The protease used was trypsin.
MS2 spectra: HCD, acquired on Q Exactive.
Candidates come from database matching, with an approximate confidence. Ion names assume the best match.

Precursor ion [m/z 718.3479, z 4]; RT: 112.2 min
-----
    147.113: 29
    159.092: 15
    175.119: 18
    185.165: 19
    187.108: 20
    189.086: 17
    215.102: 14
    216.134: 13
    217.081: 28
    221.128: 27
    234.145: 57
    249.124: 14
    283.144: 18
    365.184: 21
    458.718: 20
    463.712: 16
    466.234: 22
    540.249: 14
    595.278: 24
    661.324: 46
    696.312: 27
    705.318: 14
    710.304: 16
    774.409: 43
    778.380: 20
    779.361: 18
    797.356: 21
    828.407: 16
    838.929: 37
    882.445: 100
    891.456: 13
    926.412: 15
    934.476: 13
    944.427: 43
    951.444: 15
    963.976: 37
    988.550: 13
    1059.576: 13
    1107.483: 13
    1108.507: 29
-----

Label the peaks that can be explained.
147.113 [y1], 159.092 [imm(W)], 187.108 [int(VD-CO)], 189.086 [int(DT-CO)], 215.102 [int(VD)], 216.134 [y2-H2O], 217.081 [int(DT)], 221.128 [int(TF-CO)], 234.145 [y2], 249.124 [int(TF)], 365.184 [y3], 463.712 [b7-H2O++], 466.234 [y4], 595.278 [y5], 661.324 [y12++], 696.312 [b5], 710.304 [y6], 774.409 [y14++], 797.356 [b6], 838.929 [y15++], 882.445 [y16++], 926.412 [b7-H2O], 944.427 [b7], 963.976 [y17++], 1107.483 [b8], 1108.507 [y10]

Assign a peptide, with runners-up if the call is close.
HKEWDTFYSEILGRPTTVDETMSK (high)

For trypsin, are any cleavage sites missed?
missed=1; after K2.